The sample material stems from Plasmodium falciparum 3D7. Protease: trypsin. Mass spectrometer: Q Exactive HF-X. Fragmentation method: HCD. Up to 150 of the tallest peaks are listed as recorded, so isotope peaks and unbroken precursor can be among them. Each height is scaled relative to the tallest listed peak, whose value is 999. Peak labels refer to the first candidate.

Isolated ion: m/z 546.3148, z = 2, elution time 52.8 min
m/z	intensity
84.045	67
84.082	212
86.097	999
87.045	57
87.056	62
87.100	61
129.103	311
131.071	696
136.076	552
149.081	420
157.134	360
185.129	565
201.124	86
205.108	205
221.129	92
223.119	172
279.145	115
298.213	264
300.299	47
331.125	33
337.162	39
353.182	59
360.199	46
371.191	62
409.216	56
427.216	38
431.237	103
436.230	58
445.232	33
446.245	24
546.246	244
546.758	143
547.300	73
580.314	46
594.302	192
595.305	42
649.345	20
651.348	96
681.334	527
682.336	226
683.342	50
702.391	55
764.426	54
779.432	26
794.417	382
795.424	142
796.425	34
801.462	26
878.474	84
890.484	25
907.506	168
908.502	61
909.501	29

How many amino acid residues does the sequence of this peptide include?
Residues: 10.

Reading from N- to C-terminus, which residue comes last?
That is arginine (R).

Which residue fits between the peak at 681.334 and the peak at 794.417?
Between the peaks lies a gap of 113.083, matching leucine or isoleucine (L/I), for which the residue mass is 113.084.

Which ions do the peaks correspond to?
- y3, 360.199
- y4, 431.237
- y5, 594.302
- y6, 681.334
- y7, 794.417
- y8, 907.506
- b2, 185.129
- b3, 298.213
- y8-NH3, 890.484
- a2, 157.134
- int(LS), 201.124
- immonium Q-NH3, 84.045
- immonium L/I, 86.097
- immonium Y, 136.076
- immonium L/I+i, 87.100
- y5+i, 595.305
- y6+i, 682.336
- y6+2i, 683.342
- y7+i, 795.424
- y7+2i, 796.425
- y8+i, 908.502
- y8+2i, 909.501

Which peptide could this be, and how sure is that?
1. ALLLSYAQGR - 0.99